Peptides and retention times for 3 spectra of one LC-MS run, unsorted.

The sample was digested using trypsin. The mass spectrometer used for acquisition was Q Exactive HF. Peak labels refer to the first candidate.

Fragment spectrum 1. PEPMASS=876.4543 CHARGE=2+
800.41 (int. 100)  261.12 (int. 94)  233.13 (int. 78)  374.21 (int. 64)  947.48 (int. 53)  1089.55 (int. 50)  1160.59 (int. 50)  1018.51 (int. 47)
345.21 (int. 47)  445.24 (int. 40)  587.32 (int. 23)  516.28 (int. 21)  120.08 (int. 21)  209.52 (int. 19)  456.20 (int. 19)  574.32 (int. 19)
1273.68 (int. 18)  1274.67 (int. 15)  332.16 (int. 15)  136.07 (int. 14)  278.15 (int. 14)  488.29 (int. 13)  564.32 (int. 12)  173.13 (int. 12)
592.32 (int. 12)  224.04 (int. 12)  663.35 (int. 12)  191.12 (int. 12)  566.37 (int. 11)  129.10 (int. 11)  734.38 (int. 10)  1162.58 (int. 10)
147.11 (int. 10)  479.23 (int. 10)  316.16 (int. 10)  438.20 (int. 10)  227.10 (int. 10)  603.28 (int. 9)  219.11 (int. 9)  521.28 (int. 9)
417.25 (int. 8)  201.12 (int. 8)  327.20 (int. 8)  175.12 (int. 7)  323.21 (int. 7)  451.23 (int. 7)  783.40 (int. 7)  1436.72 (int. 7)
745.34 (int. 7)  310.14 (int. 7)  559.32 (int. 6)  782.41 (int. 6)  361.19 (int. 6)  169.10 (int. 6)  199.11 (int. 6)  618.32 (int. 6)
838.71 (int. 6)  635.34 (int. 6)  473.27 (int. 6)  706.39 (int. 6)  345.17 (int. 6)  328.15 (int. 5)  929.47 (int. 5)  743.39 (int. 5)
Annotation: y1 147.11 | y3 345.21 | y4 473.27 | y5 574.32 | y7 800.41 | y8 947.48 | y9 1018.51 | y10 1089.55 | y11 1160.59 | y12 1273.68 | b2 219.11 | b3 316.16 | b4 479.23 | b6 663.35 | b7 734.38 | y1-H2O 129.10 | y3-H2O 327.20 | y7-H2O 782.41 | y8-H2O 929.47 | a2 191.12 | a4 451.23 | a7 706.39 | internal AP 169.10 | internal PT 199.11 | internal PE 227.10 | internal PY-CO 233.13 | internal PY 261.12 | internal PET-H2O 310.14 | internal PET 328.15 | internal APY 332.16 | internal AAAF 361.19 | internal PYL 374.21 | internal APYL 445.24 | internal PYLAA 516.28 | internal PYLAAA 587.32 | F immonium 120.08 | Y immonium 136.07
Sequence: FAPYLAAAFPETQPTK
Chance of being right: 0.99
Elution time: 47.8 minutes

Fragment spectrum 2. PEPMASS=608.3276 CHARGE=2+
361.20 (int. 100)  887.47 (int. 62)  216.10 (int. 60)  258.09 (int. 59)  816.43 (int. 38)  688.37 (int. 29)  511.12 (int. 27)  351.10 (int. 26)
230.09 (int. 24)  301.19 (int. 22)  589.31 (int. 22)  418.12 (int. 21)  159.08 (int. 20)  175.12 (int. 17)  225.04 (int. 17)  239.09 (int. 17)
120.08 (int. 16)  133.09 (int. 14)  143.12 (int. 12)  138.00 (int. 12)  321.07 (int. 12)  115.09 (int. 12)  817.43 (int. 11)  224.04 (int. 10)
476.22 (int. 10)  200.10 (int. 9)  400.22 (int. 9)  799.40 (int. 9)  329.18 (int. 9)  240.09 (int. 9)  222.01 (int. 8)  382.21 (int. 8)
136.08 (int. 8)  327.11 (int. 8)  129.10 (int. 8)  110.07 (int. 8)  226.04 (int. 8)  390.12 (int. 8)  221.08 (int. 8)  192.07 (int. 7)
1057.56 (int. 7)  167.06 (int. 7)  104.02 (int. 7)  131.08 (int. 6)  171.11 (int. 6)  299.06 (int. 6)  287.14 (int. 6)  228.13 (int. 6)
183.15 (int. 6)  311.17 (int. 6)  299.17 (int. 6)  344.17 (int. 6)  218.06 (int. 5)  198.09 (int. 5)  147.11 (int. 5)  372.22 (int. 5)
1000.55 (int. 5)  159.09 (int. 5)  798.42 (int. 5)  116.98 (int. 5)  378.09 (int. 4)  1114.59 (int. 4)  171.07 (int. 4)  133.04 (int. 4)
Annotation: y1 175.12 | y2 361.20 | y3 476.22 | y4 589.31 | y5 688.37 | y6 816.43 | y7 887.47 | y8 1000.55 | y10 1114.59 | b2 159.08 | b3 216.10 | b4 329.18 | b5 400.22 | y2-NH3 344.17 | y6-H2O 798.42 | y6-NH3 799.40 | b3-H2O 198.09 | b4-H2O 311.17 | b5-H2O 382.21 | a2 131.08 | a4 301.19 | a5 372.22 | internal GL-CO 143.12 | internal GL 171.11 | internal AQ 200.10 | internal QV 228.13 | internal AQV 299.17 | W immonium 159.09
Sequence: TGGLAQVLDWR
Chance of being right: 0.99
Elution time: 50.3 minutes

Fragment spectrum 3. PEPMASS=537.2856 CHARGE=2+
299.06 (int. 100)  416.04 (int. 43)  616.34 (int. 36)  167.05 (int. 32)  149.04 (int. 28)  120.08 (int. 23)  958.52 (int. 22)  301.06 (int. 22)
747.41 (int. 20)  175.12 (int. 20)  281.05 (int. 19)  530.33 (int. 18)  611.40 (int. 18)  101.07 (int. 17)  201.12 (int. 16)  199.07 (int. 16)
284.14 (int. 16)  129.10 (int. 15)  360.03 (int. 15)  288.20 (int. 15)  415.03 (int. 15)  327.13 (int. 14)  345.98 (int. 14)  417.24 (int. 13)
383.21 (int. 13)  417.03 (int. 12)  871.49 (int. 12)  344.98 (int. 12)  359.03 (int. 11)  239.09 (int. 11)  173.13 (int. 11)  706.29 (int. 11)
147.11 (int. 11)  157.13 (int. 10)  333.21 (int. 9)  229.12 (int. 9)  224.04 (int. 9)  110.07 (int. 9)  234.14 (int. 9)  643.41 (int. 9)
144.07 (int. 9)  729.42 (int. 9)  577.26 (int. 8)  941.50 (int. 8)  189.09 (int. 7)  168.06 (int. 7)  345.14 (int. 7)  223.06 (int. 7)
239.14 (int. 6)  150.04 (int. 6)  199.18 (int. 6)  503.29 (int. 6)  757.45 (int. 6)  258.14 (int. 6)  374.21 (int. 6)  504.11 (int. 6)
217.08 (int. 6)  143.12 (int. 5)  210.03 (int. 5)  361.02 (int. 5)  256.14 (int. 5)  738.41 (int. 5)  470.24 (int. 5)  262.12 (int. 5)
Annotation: y1 147.11 | y2 234.14 | y3 333.21 | y5 616.34 | y6 729.42 | y8 958.52 | b2 217.08 | b3 345.14 | y1-H2O 129.10 | y8-NH3 941.50 | b2-H2O 199.07 | b3-H2O 327.13 | a2 189.09 | Q immonium 101.07
Sequence: DTQIPWVSK
Chance of being right: 0.99
Probable second peptide in the scan: ISNNLLELR/2 at m/z 536.31, with y1 175.12 | b2 201.12 | y2 288.20 | y3 417.24 | y4 530.33 | y5 643.41 | y6 757.45 | y7 871.49
Elution time: 39.9 minutes